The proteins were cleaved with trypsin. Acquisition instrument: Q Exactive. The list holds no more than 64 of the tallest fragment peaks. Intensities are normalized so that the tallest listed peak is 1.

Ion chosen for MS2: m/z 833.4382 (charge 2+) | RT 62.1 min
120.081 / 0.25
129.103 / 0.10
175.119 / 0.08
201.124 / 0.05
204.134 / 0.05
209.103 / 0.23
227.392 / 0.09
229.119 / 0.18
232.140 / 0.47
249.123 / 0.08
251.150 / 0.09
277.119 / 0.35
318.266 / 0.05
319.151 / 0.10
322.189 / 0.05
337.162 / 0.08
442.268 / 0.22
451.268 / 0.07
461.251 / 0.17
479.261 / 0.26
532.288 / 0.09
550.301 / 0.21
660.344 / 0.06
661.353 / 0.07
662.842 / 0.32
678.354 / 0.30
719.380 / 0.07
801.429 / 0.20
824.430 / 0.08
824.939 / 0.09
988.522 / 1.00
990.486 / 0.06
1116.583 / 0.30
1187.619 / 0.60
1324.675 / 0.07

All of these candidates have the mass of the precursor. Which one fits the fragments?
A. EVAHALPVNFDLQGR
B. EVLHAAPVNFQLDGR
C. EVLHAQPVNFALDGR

C: EVLHAQPVNFALDGR. Per candidate, the matched b and y ions number 4 for A, 10 for B and 12 for C.

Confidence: 99%
Peaks accounted for:
988.522 b(9)
1187.619 y(11)
232.140 y(2)
662.842 y(12)^2
678.354 b(6)
1116.583 y(10)
479.261 b(4)
120.081 F immonium
209.103 internal-HA
550.301 b(5)
229.119 b(2)
461.251 b(4)-H2O
251.150 internal-LH
824.939 parent-H2O^2 M+1
532.288 b(5)-H2O
175.119 y(1)
824.430 parent-H2O^2
337.162 internal-HAQ
719.380 y(13)^2
451.268 a(4)
1324.675 y(12)
660.344 b(6)-H2O
201.124 a(2)
322.189 internal-LHA